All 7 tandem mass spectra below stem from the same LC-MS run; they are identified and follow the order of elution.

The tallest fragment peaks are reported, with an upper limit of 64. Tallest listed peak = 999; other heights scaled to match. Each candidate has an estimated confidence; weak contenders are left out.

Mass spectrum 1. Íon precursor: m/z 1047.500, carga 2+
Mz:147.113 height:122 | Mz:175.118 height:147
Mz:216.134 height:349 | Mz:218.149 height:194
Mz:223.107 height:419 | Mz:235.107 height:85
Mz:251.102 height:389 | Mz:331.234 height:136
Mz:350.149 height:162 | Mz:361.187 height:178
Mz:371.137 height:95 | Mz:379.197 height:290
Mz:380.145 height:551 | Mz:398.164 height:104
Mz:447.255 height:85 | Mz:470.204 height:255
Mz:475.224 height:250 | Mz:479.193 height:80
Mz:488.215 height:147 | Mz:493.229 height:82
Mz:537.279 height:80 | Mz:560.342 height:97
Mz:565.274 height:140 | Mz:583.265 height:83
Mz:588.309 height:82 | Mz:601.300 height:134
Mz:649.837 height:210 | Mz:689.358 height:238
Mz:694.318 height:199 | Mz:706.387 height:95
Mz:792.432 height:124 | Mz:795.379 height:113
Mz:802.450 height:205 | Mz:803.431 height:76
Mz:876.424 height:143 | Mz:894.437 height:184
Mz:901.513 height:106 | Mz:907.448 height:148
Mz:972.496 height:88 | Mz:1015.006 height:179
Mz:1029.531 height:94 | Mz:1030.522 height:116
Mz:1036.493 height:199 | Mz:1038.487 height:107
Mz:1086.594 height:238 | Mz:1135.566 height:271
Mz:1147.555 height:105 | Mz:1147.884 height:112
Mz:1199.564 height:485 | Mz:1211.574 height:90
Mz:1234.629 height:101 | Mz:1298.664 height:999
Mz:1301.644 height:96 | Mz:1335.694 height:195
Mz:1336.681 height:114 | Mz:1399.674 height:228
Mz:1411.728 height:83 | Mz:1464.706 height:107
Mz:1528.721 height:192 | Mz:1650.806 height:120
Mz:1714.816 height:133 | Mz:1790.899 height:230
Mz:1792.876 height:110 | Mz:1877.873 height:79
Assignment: SKYWETVYEDSM[Oxidation]NLIAK as its M+1 isotope
How sure: 99%
Calculated monoisotopic mass: 2091.9823 Da; Matched intensity: 40%; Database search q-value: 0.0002
Peaks accounted for:
147.113  y1+
216.134  b2+
218.149  y2+
331.234  y3+
361.187  b3-H2O+
379.197  b3+
479.193  internal YWE
493.229  internal ETVY
537.279  a4+
565.274  b4+
694.318  b5+
792.432  y7+
795.379  b6+
876.424  b7-H2O+
894.437  b7+
907.448  y8+
972.496  y9-CH4SO+
1036.493  y9+
1038.487  precursor-NH3++
1135.566  y10-CH4SO+
1199.564  y10+
1234.629  y11-CH4SO+
1399.674  y12+
1528.721  y13+
1650.806  y14-CH4SO+
1714.816  y14+
1877.873  y15+

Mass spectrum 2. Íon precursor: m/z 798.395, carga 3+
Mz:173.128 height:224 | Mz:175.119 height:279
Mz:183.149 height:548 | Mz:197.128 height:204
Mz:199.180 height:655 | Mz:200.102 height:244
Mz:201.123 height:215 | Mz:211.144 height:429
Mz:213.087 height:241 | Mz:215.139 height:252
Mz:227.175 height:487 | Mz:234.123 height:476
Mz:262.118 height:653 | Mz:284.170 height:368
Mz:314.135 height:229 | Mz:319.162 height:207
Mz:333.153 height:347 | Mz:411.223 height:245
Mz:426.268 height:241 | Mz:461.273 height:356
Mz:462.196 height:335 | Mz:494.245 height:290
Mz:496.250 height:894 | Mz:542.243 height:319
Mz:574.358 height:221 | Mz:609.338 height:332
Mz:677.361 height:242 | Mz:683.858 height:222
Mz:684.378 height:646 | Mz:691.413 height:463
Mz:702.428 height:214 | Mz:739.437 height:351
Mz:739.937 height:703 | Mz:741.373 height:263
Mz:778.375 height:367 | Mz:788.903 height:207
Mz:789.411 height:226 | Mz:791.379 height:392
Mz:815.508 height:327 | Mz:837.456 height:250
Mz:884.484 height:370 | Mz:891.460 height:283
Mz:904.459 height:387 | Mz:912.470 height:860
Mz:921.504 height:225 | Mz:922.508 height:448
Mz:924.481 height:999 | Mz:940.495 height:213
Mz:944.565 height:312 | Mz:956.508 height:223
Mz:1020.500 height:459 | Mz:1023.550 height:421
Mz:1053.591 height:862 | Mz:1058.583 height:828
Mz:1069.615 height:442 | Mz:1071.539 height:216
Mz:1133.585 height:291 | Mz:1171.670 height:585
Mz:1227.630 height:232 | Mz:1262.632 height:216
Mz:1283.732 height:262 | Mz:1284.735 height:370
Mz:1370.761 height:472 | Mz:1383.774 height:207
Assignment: KM[Oxidation]FAPEALTC[Carbamidomethyl]GFVSEVLPDHK as its M+1 isotope
How sure: 99%
Calculated monoisotopic mass: 2391.1603 Da; Matched intensity: 22%; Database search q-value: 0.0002
Peaks accounted for:
200.102  y3++
284.170  y2+
411.223  internal PEAL
494.245  b4+
496.250  y4+
609.338  y5+
778.375  b14++
791.379  b7+
837.456  y7+
904.459  b8+
924.481  y8+
1023.550  y9+
1227.630  y11+

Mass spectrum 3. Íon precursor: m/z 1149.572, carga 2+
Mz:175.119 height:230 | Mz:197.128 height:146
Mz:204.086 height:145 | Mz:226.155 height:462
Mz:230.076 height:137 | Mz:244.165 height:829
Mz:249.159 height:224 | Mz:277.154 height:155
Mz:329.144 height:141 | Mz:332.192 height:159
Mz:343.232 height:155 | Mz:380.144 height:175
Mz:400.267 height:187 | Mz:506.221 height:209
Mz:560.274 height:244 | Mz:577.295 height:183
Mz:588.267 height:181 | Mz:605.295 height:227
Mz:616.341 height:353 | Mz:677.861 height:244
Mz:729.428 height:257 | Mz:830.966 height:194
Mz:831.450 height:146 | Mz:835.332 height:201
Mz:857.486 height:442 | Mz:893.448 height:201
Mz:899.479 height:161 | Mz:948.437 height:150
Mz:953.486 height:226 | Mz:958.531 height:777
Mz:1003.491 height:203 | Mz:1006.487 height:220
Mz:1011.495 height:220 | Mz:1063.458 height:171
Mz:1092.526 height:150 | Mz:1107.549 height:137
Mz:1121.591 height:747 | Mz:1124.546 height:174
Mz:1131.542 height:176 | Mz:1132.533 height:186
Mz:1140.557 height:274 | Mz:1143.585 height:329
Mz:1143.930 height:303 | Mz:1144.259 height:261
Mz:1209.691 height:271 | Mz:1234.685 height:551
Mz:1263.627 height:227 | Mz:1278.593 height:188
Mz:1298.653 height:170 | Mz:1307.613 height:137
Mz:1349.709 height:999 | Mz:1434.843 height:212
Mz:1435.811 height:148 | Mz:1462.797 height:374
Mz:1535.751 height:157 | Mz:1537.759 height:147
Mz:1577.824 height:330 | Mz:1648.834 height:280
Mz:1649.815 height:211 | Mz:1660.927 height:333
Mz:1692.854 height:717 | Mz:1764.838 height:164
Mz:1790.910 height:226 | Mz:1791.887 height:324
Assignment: LYDNVDDIDLYTGALSERPK as its M+1 isotope
How sure: 99%
Calculated monoisotopic mass: 2296.1223 Da; Matched intensity: 58%; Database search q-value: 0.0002
Peaks accounted for:
226.155  y2-H2O+
230.076  internal DN
244.165  y2+
249.159  a2+
277.154  b2+
329.144  internal DNV
400.267  y3+
506.221  b4+
577.295  a5+
588.267  b5-NH3+
605.295  b5+
616.341  y5+
729.428  y6+
835.332  b7+
857.486  y8+
948.437  b8+
953.486  y17++
958.531  y9+
1063.458  b9+
1092.526  y19++
1121.591  y10+
1140.557  precursor-NH3++
1234.685  y11+
1349.709  y12+
1462.797  y13+
1577.824  y14+
1692.854  y15+
1791.887  y16+

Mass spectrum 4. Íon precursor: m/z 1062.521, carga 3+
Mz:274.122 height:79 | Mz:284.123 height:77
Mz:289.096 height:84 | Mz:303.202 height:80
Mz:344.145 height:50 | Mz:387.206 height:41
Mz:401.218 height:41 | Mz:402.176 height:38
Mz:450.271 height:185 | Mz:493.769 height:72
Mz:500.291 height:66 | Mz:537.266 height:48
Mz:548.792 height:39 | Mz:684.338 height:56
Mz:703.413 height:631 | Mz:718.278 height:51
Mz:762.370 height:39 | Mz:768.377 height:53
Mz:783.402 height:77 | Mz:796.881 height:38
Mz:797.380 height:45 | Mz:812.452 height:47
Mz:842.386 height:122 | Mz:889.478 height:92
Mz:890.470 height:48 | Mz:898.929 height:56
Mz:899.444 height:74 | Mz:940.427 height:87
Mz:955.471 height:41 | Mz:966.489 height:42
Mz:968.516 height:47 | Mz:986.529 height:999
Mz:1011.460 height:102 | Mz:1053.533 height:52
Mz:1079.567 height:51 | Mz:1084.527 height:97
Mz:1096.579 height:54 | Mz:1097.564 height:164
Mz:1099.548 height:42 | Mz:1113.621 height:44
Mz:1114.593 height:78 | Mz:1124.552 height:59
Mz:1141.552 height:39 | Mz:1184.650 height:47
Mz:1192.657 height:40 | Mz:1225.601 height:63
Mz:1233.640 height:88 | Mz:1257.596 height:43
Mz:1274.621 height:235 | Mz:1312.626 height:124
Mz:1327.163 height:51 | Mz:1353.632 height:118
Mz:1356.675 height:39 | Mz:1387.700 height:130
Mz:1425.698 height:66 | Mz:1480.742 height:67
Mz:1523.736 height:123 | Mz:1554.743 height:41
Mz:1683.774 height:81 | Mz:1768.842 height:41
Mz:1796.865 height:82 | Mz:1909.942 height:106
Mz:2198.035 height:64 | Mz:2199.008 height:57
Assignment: VDESTGEPIRGPDGLC[Carbamidomethyl]ILC[Carbamidomethyl]QPGEPGVFVGK as its M+2 isotope
How sure: 99%
Calculated monoisotopic mass: 3182.5376 Da; Matched intensity: 73%; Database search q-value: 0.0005
Peaks accounted for:
274.122  internal LC[Carbamidomethyl]
284.123  internal GEP
289.096  internal C[Carbamidomethyl]Q
303.202  y3+
344.145  b3+
387.206  internal LC[Carbamidomethyl]I
401.218  internal PGVF
450.271  y4+
493.769  y10++
500.291  internal LC[Carbamidomethyl]IL
537.266  internal PGEPGV
548.792  y11-H2O++
703.413  y7+
762.370  b15++
842.386  b16++
889.478  y9+
898.929  b17++
955.471  b18++
968.516  y10-H2O+
986.529  y10+
1084.527  b10+
1096.579  y11-H2O+
1097.564  y11-NH3+
1114.593  y11+
1141.552  b11+
1233.640  y23++
1257.596  y12-NH3+
1274.621  y12+
1353.632  b13+
1387.700  y13+
1523.736  b15+
1683.774  b16+
1796.865  b17+
1909.942  b18+
2198.035  b20+

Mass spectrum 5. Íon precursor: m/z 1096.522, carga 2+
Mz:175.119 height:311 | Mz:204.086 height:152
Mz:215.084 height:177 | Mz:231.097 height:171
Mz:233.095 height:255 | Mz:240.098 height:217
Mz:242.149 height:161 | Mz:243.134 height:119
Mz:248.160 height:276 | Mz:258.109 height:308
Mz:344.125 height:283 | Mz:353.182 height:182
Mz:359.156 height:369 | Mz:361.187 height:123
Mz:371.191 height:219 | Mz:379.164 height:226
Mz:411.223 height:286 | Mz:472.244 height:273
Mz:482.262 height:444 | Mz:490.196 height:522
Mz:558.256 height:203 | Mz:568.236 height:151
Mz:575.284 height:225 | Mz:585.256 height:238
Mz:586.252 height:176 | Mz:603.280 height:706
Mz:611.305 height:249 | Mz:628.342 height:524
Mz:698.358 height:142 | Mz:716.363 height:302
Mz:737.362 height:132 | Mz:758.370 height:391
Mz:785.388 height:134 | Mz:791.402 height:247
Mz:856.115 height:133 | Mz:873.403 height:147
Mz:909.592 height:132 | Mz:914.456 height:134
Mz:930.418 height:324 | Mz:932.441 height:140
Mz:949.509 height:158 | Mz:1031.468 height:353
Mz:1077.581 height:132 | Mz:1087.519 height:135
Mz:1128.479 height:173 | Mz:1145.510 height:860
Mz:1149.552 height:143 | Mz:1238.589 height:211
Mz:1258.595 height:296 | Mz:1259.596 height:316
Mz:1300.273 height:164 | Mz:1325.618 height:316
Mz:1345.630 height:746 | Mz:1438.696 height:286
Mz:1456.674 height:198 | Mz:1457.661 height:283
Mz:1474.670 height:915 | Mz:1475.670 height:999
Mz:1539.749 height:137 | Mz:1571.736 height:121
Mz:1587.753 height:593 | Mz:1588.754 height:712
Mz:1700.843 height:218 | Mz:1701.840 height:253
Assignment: MTEQLIESINTGDFEAYTK as its M+2 isotope
How sure: 99%
Calculated monoisotopic mass: 2189.0198 Da; Matched intensity: 72%; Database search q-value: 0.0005
Peaks accounted for:
215.084  b2-H2O+
231.097  internal TE
233.095  b2+
240.098  internal EQ-H2O
242.149  internal QL
243.134  internal IE
248.160  y2+
258.109  internal EQ
344.125  b3-H2O+
353.182  internal EQL-H2O
359.156  internal TEQ
371.191  internal EQL
411.223  y3+
482.262  y4+
490.196  b4+
575.284  a5+
586.252  b5-NH3+
603.280  b5+
611.305  y5+
698.358  b6-H2O+
716.363  b6+
758.370  y6+
873.403  y7+
930.418  y8+
932.441  b8+
1031.468  y9+
1128.479  y10-NH3+
1145.510  y10+
1258.595  y11+
1259.596  y11+ isotope
1345.630  y12+
1456.674  y13-H2O+
1474.670  y13+
1475.670  y13+ isotope
1587.753  y14+
1588.754  y14+ isotope
1700.843  y15+
1701.840  y15+ isotope

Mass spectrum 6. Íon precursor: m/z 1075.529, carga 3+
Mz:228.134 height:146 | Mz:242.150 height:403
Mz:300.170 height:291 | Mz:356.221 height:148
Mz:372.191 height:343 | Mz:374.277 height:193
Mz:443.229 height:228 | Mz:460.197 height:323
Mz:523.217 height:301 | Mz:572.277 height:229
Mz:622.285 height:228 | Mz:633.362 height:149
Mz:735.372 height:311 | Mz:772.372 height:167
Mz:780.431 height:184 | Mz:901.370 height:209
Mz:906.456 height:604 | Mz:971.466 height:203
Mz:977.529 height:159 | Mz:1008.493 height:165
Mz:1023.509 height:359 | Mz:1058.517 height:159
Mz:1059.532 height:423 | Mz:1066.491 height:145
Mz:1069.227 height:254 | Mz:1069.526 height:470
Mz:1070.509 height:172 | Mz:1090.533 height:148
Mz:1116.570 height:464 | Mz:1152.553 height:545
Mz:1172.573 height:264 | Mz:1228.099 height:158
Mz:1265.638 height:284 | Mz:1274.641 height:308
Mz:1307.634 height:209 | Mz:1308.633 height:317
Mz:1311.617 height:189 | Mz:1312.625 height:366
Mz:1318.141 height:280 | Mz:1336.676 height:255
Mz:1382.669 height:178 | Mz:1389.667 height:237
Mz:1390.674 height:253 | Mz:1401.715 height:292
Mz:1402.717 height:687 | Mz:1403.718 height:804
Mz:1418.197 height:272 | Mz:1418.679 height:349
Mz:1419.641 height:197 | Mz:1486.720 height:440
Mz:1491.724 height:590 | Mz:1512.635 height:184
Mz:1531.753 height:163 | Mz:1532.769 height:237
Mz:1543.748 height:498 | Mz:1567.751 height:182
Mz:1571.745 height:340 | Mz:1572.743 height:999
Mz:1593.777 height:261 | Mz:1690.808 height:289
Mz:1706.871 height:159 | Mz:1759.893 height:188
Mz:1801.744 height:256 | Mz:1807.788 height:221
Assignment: QIFAEYQNITGHDIEQAIENEFSGDVKK as its M+1 isotope
How sure: 95%
Calculated monoisotopic mass: 3222.5469 Da; Matched intensity: 33%; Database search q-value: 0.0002
Peaks accounted for:
242.150  b2+
372.191  b3-NH3+
374.277  y3+
443.229  b4-NH3+
572.277  b5-NH3+
633.362  y6+
780.431  y7+
971.466  b17-NH3++
1008.493  y18++
1023.509  y9+
1069.526  precursor-NH3+++
1090.533  b9-NH3+
1152.553  y10+
1172.573  y21++
1228.099  y22-NH3++
1265.638  b11+
1318.141  y23++
1336.676  y12+
1382.669  y24++
1418.197  y25++
1491.724  y26++
1593.777  y14+
1706.871  y15+

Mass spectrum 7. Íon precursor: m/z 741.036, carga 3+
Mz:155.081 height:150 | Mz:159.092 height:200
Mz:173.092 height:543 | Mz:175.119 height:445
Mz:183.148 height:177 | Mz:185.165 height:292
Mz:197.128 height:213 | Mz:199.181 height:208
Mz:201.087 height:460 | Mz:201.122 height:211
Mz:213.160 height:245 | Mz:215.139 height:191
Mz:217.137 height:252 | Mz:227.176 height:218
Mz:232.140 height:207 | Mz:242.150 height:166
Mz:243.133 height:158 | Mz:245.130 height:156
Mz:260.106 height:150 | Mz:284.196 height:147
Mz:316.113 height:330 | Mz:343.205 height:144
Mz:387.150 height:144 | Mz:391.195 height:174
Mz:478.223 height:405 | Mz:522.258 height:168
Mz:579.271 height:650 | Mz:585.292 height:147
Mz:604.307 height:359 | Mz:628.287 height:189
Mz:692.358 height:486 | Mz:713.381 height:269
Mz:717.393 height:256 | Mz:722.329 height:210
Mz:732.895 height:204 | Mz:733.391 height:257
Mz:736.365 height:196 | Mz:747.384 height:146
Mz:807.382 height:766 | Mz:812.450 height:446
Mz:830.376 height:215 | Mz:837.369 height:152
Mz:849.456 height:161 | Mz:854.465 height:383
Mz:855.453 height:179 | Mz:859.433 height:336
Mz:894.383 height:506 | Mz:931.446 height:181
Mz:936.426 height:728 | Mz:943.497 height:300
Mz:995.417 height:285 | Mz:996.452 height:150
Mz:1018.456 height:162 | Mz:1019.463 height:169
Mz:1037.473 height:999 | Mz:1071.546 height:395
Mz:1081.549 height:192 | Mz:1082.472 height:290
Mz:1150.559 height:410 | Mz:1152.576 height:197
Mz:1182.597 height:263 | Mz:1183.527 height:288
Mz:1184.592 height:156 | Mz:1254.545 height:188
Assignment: AEDAAGLLLLATSTGDAEM[Oxidation]VEK
How sure: 99%
Calculated monoisotopic mass: 2220.0831 Da; Matched intensity: 25%; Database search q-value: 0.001
Peaks accounted for:
173.092  a2+
201.087  b2+
242.150  internal AGL
284.196  internal GLL
316.113  b3+
387.150  b4+
522.258  y4+
628.287  b7+
722.329  y6+
837.369  y7+
854.465  b9+
894.383  y8+
995.417  y9+
1082.472  y10+
1183.527  y11+
1254.545  y12+
Looks chimeric with: VKGLEADVMQLTEDLTSSER, charge 3, m/z 741.04; its peaks: y1+ 175.119, y3+ 391.195, y4+ 478.223, y5+ 579.271, y6+ 692.358, b7+ 713.381, y7+ 807.382, b8+ 812.450, y8+ 936.426, y9+ 1037.473, b10+ 1071.546, y10+ 1150.559

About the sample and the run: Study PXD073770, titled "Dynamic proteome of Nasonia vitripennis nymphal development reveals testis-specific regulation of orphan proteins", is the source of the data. organism=Nasonia vitripennis. Enzyme: trypsin. Acquired on Q Exactive HF.